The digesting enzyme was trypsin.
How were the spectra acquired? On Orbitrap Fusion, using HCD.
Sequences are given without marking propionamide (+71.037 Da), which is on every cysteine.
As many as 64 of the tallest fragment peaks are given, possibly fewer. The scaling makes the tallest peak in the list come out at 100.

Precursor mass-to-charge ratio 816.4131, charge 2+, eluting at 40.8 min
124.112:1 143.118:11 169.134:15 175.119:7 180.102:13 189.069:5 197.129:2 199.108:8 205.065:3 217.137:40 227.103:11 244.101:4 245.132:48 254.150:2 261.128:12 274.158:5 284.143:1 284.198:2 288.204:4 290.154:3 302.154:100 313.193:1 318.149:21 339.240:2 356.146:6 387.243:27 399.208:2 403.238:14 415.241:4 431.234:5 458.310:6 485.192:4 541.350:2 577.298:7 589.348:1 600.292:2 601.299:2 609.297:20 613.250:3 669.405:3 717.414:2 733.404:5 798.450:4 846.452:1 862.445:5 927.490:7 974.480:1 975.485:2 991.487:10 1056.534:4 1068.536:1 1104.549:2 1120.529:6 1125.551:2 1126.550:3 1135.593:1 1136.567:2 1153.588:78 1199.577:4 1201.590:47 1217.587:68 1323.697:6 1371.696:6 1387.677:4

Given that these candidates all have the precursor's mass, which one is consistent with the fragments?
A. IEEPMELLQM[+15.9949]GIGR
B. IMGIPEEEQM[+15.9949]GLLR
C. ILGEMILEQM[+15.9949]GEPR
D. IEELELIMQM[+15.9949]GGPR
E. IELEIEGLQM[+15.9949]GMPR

The answer is B, IMGIPEEEQM[+15.9949]GLLR. b and y ions matched to peaks: 1 for A, 12 for B, 2 for C, 1 for D and 1 for E.

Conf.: confident
Explained peaks: {"175.119": "y1", "288.204": "y2", "458.310": "y4", "733.404": "y6", "862.445": "y7", "991.487": "y8", "1120.529": "y9", "1217.587": "y10", "609.297": "y10 2+", "245.132": "b2", "302.154": "b3", "415.241": "b4", "541.350": "y5-CH4SO", "669.405": "y6-CH4SO", "798.450": "y7-CH4SO", "927.490": "y8-CH4SO", "1056.534": "y9-CH4SO", "1153.588": "y10-CH4SO", "1199.577": "y10-H2O", "577.298": "y10-CH4SO 2+", "600.292": "y10-H2O 2+", "1323.697": "y12-CH4SO", "284.143": "b3-H2O", "217.137": "a2", "274.158": "a3", "387.243": "a4", "189.069": "internal MG", "199.108": "internal PE-CO", "205.065": "internal M[+15.9949]G", "227.103": "internal PE", "284.198": "internal GLL", "318.149": "internal M[+15.9949]GL", "356.146": "internal PEE", "399.208": "internal MGIP", "431.234": "internal M[+15.9949]GLL", "485.192": "internal PEEE", "613.250": "internal PEEEQ"}